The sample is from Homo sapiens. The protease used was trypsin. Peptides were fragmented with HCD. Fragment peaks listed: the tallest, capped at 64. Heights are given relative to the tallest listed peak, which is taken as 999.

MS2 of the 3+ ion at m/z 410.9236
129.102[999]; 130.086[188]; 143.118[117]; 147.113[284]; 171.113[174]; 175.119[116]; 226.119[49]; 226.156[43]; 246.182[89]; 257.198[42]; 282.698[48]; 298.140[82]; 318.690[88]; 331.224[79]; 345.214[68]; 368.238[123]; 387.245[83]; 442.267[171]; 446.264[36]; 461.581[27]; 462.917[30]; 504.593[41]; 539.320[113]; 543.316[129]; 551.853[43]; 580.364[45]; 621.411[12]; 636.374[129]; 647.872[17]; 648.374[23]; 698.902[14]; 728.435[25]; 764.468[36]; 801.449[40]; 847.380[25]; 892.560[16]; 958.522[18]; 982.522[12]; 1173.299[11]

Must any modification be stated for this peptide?
None to report.

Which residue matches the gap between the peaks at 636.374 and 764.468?
The gap equals 128.094 and corresponds to lysine (K), which has a residue mass of 128.095.

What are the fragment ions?
  147.113 y1+ +K
  345.214 y3+ +PT
  442.267 y4+ +P
  539.320 y5+ +P
  636.374 y6+ +P
  318.690 y6++
  764.468 y7+ +K
  892.560 y8+ +K
  551.853 y10++ +PI
  368.238 y10+++
  580.364 y11++ +G
  387.245 y11+++
  226.119 b3+ +AGP
  129.102 y1-H2O+
  130.086 y1-NH3+

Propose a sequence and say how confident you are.
1) AGPIKKPPPPTK: high, 99%